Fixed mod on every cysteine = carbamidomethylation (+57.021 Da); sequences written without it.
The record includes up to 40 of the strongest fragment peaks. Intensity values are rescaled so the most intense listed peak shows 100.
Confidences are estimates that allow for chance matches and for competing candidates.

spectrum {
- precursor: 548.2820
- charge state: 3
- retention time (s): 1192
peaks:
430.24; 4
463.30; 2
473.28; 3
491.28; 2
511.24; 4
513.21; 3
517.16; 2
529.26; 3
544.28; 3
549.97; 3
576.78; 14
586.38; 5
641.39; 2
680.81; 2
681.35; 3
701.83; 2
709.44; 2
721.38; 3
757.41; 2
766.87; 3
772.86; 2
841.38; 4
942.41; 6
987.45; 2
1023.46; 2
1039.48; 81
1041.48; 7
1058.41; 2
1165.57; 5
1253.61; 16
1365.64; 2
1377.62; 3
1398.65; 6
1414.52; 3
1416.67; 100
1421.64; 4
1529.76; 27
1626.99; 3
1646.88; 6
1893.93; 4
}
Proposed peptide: ILYTIPTCHNPTGR
Match probability: 99%
Formula: C72H115N21O21S
Calculated mass: 1641.8297 Da
Precursor mass error: -3.4 ppm
Explained intensity: 73%
Order taken from the database: P6-T7, C8-H9, P11-R14
Assigned peaks: y12+ = 1416.67 | y9+ = 1039.48 | y13+ = 1529.76 | y11+ = 1253.61 | y10++ = 576.78 | y4+ = 430.24 | y7+ = 841.38 | y9-H2O++ = 511.24 | y5+ = 544.28 | b4-H2O+ = 473.28

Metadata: Taxon: Phytophthora nicotianae. Enzyme used for proteolysis: trypsin. MS/MS acquired on timsTOF Pro.